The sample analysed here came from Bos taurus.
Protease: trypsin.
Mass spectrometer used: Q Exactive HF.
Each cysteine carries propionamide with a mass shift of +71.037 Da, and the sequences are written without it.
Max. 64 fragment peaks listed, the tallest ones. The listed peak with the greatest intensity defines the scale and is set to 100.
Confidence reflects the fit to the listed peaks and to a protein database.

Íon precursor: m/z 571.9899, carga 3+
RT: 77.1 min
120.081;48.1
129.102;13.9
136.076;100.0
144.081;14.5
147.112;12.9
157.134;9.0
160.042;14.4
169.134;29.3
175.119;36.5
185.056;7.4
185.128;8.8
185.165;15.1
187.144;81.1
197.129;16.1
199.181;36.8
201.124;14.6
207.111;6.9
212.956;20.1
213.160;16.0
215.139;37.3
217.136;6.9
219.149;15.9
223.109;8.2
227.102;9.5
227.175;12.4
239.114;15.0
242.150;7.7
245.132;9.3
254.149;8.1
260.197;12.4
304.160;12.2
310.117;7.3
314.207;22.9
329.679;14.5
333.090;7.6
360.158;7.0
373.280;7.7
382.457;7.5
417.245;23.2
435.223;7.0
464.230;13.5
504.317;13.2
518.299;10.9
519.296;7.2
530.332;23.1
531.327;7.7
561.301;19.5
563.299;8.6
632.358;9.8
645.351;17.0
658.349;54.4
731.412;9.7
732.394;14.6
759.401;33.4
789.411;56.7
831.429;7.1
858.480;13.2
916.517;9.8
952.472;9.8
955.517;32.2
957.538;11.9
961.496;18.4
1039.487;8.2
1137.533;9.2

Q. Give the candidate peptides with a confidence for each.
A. VFGTLLQPVTPSLADR
How sure: 0.99
Next best: nothing close

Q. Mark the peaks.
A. 175.119 y1 | 561.301 y5 | 658.349 y6 | 329.679 y6²⁺ | 759.401 y7 | 858.480 y8 | 955.517 y9 | 304.160 b3 | 518.299 b5 | 219.149 a2 | 120.081 imm. F
Probable co-eluting peptide: TIVLMDSYGSDLLER, charge 3, m/z 571.29; its peaks: 215.139 b2 | 314.207 b3 | 417.245 y3 | 530.332 y4 | 645.351 y5 | 789.411 y7 | 952.472 y8